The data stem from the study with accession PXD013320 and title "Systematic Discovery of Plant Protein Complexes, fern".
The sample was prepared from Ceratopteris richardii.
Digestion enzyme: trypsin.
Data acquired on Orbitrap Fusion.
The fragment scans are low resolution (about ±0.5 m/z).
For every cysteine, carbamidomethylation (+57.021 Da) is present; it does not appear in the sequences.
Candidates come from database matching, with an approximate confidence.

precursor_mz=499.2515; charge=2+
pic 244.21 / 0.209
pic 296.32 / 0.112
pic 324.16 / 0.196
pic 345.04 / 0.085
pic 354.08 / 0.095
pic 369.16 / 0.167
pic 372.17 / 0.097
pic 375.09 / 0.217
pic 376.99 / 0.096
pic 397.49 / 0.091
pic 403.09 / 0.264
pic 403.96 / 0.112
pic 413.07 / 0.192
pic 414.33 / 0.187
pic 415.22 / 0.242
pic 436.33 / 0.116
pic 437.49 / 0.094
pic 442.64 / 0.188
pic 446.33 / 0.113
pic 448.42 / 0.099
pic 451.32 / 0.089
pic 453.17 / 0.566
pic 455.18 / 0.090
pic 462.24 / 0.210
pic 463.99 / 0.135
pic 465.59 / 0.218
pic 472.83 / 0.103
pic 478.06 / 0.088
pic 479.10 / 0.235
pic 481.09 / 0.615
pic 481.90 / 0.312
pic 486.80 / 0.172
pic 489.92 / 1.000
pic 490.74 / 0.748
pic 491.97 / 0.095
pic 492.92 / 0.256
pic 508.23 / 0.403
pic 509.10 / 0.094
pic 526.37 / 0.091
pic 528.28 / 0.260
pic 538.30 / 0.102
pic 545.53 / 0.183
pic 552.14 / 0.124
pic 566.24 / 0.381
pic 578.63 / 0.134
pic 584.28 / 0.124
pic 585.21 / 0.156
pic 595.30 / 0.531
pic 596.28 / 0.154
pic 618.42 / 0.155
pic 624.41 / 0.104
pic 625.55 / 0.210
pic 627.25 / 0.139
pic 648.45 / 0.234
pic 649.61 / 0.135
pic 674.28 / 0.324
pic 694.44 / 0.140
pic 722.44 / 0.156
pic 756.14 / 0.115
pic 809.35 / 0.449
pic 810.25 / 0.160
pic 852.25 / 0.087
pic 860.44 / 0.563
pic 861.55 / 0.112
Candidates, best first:
1) STDVSGYLR | 98%
Molecular formula: C42H68N12O16; Calculated mass: 996.4876 Da; Error: +0.8 ppm; Share of listed intensity explained: 24%; Bonds covered: 5 of 8; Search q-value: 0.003; From protein: Peptidase A1 domain-containing protein (KP509_39G031000, A0A8T2Q075); Taxon: Ceratopteris richardii; Measured neutral mass: 996.488 Da; Order not fixed by the main ion series: S1-T2, Y7-R9
Annotation: parent-H2O²⁺ (489.92), y5 (595.30), y7 (809.35), y4 (508.23), b4 (403.09), y7 isotope (810.25), y5 isotope (596.28), y6 (694.44), y4 isotope (509.10), y3 (451.32)